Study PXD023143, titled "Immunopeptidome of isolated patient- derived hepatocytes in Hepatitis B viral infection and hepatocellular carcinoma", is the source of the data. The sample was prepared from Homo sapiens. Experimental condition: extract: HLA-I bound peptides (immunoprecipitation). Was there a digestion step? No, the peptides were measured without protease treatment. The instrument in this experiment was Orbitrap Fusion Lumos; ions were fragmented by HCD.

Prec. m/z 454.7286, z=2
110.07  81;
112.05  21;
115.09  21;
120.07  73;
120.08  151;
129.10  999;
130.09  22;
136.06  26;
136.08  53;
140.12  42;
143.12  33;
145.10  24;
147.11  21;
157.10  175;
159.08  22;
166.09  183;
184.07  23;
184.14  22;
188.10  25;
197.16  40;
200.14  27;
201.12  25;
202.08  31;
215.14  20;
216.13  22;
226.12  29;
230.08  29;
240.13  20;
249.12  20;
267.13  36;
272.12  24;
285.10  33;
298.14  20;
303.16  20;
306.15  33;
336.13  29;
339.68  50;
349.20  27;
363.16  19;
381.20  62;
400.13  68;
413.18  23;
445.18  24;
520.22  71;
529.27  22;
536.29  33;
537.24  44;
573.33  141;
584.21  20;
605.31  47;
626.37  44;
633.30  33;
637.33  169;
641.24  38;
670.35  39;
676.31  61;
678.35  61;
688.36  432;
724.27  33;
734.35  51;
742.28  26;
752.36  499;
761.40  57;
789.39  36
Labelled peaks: 120.07 y1; 536.29 y4; 637.33 y5; 752.36 y6; 157.10 b2; 272.12 b3; 529.27 b5; 676.31 b6; 789.39 b7; 215.14 y2-H2O; 573.33 y5-CH4SO; 688.36 y6-CH4SO; 734.35 y6-H2O; 129.10 a2; 761.40 a7; 520.22 internal DTRM[Oxidation]
Interpretation: GVDTRM[Oxidation]LT
Probability correct: 0.99
Other contenders: none close
Mods: oxidation on M6
Formula: C36H65N11O14S
Calculated mass: 907.4433 Da
Precursor error: -0.7 ppm
Intensity explained: 61%
Bonds covered: 6 of 7
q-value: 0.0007
Order not fixed by the main ion series: G1-V2